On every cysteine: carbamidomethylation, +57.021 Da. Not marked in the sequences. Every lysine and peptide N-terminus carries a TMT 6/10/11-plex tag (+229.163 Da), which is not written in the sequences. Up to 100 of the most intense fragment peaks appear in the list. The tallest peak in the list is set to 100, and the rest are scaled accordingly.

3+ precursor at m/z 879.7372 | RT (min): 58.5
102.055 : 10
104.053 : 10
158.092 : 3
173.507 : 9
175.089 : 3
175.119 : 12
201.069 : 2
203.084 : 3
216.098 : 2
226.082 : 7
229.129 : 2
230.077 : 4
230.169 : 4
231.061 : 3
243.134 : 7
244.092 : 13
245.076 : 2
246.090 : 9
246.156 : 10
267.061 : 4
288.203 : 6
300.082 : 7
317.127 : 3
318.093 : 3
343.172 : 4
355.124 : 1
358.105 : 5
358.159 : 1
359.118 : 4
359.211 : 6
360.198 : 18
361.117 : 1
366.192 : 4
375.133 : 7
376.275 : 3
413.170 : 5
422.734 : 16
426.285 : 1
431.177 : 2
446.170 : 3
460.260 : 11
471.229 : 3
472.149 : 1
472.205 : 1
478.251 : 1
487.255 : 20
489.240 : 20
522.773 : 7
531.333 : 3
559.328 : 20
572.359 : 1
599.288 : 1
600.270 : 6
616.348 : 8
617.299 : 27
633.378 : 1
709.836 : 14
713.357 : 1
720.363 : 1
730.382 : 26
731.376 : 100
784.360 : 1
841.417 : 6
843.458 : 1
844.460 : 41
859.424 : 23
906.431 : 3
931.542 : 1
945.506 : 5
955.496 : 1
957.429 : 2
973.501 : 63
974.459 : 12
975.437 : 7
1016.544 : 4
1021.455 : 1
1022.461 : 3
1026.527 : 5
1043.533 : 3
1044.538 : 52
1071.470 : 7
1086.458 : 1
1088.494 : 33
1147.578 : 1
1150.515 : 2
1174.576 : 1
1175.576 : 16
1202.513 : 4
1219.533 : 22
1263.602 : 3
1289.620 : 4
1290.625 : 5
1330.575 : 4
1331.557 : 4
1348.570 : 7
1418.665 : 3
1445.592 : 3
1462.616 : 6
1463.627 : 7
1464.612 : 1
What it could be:
1) ETVGDLEAMNEMNDELQENAR: almost certain, 99%
Share of listed intensity explained: 83%
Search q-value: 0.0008
From protein: Dynactin subunit 1 (DCTN1, Q14203)
Protein positions: 459-479
Organism: Homo sapiens
Residues the ladder does not order: none
What each peak is: b5 at 731.376, b7 at 973.501, b8 at 1044.538, b6 at 844.460, y9 at 1088.494, y5 at 617.299, y6 at 730.382, y7 at 859.424, y10 at 1219.533, b3 at 559.328, y4 at 489.240, y3 at 360.198, b9 at 1175.576, int. NE at 244.092, y8 at 974.459, y1 at 175.119, b2 at 460.260, E immonium at 102.055, M immonium at 104.053, y2 at 246.156, int. MN at 246.090, b4 at 616.348, y11 at 1348.570, int. LE at 243.134, y9-NH3 at 1071.470, int. MNE at 375.133, int. NE-H2O at 226.082, y12 13C at 1463.627, y7-H2O at 841.417, y12 at 1462.616, y5-NH3 at 600.270, b1 at 359.211, a7 at 945.506, b10 13C at 1290.625, b8-H2O at 1026.527, b10 at 1289.620, intact tag at 230.169, int. ND at 230.077, y10-NH3 at 1202.513, y3-NH3 at 343.172, a8 at 1016.544, y11-NH3 at 1331.557, y11-H2O at 1330.575, int. NDE at 359.118, int. AM-CO at 175.089, y4-H2O at 471.229, int. AMN at 317.127, b11 at 1418.665, int. EAMN at 446.170, int. AM at 203.084, a3 at 531.333, y12-NH3 at 1445.592, y1-NH3 at 158.092, int. NE-CO at 216.098, int. DE at 245.076, y8-NH3 at 957.429, y2-NH3 at 229.129, int. NDEL at 472.205, int. MND at 361.117, a9 at 1147.578, y5-H2O at 599.288, b7-H2O at 955.496, int. DLE at 358.159

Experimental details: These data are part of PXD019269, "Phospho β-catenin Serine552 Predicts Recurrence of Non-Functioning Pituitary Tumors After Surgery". The sample was taken from Homo sapiens. Experimental condition: material: pituitary tumour tissue; clinical group: non-functioning pituitary tumour; extract: TiO2 phosphopeptide enrichment; tmt channels: non-invasive/non-recurrent (126), invasive (127, 129), recurrent (130); fraction: bRPLC fraction 2. The protease used was trypsin. Mass spectrometer LTQ Orbitrap, fragmentation HCD.